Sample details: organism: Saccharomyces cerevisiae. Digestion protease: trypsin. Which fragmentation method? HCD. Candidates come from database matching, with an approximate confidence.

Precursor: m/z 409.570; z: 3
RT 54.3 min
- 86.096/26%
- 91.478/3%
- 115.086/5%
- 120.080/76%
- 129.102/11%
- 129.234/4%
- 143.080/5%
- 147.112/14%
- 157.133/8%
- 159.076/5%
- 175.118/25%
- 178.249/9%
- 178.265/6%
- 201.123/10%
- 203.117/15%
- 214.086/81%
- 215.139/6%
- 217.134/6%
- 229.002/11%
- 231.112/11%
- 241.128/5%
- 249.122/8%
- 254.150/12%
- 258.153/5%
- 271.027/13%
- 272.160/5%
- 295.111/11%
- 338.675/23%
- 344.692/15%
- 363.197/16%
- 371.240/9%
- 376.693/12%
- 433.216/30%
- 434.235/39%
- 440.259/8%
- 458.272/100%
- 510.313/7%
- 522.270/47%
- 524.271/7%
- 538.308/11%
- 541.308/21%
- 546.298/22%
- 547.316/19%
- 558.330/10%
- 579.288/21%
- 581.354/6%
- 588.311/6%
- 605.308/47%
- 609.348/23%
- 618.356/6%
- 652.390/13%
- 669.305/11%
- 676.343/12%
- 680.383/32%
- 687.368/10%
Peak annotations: L/I immonium 86.096; a2 115.086; b2 143.080; y1 175.118; internal LAS-18 254.150; y2-18 258.153; internal LAS 272.160; y3 363.197; y4 434.235; a6 510.313; b6 538.308; y5 547.316; a7 581.354; b7 609.348; y6 618.356; a8 652.390; b8 680.383
Matches: {"AARPAAAALASTR": "99%"}
Modifications: none | Bond coverage: 7 of 12 | Precursor neutral mass: 1225.688 Da | Order not shown by the fragments: R3-A6, S11-T12